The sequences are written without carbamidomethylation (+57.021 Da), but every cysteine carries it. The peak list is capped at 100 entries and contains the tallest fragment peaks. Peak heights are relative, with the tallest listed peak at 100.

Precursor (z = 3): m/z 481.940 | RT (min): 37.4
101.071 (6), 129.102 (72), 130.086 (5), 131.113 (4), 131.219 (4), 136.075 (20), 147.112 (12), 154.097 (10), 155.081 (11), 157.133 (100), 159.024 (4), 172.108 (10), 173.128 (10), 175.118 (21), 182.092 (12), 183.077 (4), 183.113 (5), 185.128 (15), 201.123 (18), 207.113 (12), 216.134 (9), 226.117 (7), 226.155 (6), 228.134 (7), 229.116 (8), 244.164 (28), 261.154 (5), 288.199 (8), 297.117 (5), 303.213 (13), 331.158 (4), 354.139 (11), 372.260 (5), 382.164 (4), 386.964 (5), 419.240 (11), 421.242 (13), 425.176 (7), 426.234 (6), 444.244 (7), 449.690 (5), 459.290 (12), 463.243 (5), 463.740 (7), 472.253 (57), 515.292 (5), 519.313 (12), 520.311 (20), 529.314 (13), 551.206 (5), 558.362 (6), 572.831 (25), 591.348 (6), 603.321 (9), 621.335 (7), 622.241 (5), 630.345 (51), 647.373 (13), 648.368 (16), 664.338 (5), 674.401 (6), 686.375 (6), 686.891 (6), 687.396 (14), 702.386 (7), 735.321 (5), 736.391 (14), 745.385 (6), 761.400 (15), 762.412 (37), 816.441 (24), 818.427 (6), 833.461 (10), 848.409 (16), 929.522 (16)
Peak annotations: y1-H2O 129.102, y1-NH3 130.086, y1 147.112, a2 157.133, b2 185.128, y2-H2O 226.155, y2 244.164, internal DSK 331.158, y3 372.260, internal IDSK 444.244, y4 459.290, y9-H2O 2+ 520.311, y9 2+ 529.314, y5 558.362, y10 2+ 572.831, y11-H2O 2+ 621.335, y11 2+ 630.345, y12 2+ 686.891, y6 687.396, y7 816.441, y8 929.522
Proposed sequence: AIDSKLEEVSKPK - 99%
Calculated monoisotopic mass: 1442.7981 Da; Intensity explained: 45%; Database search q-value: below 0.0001; From protein: Glucokinase (BATR1942_10740, A0ABN3ZAU9); Position in protein: 49-61; Species: Bacillus atrophaeus; Observed mass: 1442.798 Da; Order taken from the database: none

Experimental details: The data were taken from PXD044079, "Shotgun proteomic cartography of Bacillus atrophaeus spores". Sample origin: Bacillus atrophaeus ATCC 9372. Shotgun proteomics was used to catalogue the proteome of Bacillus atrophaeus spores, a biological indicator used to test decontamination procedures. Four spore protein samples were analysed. Digest: trypsin. The experiment used Q Exactive HF as its mass spectrometer.